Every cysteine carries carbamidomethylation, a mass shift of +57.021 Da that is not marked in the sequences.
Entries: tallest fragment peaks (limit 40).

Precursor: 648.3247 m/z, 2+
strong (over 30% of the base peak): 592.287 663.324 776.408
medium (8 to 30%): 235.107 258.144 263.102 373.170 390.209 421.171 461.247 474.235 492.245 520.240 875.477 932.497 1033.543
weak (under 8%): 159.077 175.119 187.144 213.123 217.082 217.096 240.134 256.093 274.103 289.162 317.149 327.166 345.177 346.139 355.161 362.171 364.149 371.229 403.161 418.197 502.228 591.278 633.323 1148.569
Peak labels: 175.119 is y1+ | 289.162 is y3+ | 390.209 is y4+ | 461.247 is y5+ | 592.287 is y6+ | 663.324 is y7+ | 776.408 is y8+ | 875.477 is y9+ | 932.497 is y10+ | 1033.543 is y11+ | 1148.569 is y12+ | 263.102 is b2+ | 364.149 is b3+ | 421.171 is b4+ | 520.240 is b5+ | 633.323 is b6+ | 346.139 is b3-H2O+ | 403.161 is b4-H2O+ | 502.228 is b5-H2O+ | 235.107 is a2+ | 492.245 is a5+ | 159.077 is internal TG | 217.082 is internal DT | 240.134 is internal TGV-H2O | 256.093 is internal DTG-H2O | 258.144 is internal TGV | 274.103 is internal DTG | 371.229 is internal TGVI | 373.170 is internal DTGV
Top candidate: FDTGVIAMATGGR - confident
Modifications: none; Theoretical neutral mass: 1294.6340 Da; Error: +0.7 ppm; Bonds covered: 11 of 12; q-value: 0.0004; Precursor neutral mass: 1294.635 Da

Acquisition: Protease: trypsin. Fragmentation was carried out by HCD, with Q Exactive HF as the instrument.